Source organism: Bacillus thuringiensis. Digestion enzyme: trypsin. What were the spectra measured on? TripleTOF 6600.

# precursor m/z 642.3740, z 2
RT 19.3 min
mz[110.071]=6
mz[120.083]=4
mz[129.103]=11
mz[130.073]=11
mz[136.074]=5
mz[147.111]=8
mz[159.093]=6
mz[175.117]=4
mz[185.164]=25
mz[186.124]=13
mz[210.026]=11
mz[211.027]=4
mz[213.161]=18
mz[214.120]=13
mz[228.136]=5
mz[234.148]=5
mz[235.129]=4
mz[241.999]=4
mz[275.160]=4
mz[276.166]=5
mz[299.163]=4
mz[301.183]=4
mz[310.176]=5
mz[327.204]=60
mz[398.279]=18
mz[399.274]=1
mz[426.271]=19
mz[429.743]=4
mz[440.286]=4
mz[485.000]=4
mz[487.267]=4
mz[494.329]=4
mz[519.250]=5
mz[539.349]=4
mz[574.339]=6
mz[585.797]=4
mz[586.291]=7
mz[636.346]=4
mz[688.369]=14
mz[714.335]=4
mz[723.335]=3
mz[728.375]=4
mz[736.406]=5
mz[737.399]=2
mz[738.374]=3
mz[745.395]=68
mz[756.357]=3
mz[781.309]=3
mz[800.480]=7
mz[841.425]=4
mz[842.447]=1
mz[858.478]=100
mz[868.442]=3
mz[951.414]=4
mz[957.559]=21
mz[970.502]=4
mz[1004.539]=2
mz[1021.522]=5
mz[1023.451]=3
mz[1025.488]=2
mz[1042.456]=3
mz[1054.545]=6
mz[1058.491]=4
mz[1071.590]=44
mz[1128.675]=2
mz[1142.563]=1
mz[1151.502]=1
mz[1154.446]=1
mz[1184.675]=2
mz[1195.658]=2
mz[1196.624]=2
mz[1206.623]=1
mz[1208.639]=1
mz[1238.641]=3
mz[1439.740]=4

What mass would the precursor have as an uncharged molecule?
1282.733 Da; that is (m/z − 1.00728) times 2.

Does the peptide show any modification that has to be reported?
No, there is none to report.

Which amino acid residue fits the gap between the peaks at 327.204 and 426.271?
Gap 99.067: valine (V), residue mass 99.068.

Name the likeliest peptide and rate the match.
VINVIGNANITR, high

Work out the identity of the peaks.
- 175.117: y1
- 276.166: y2
- 574.339: y5
- 688.369: y6
- 745.395: y7
- 858.478: y8
- 429.743: y8^2
- 957.559: y9
- 1071.590: y10
- 1184.675: y11
- 213.161: b2
- 327.204: b3
- 426.271: b4
- 539.349: b5
- 728.375: y7-17
- 1054.545: y10-17
- 310.176: b3-17
- 185.164: a2
- 398.279: a4
- 186.124: internal NV-28
- 214.120: internal NV
- 228.136: internal IN
- 440.286: internal INVI

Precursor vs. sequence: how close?
Calculated m/z 642.3751 implies an error of -1.8 ppm.

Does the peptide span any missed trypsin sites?
None present.

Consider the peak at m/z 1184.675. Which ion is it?
m/z 1184.675 = y11; the last 11 residues (INVIGNANITR), charge 1+.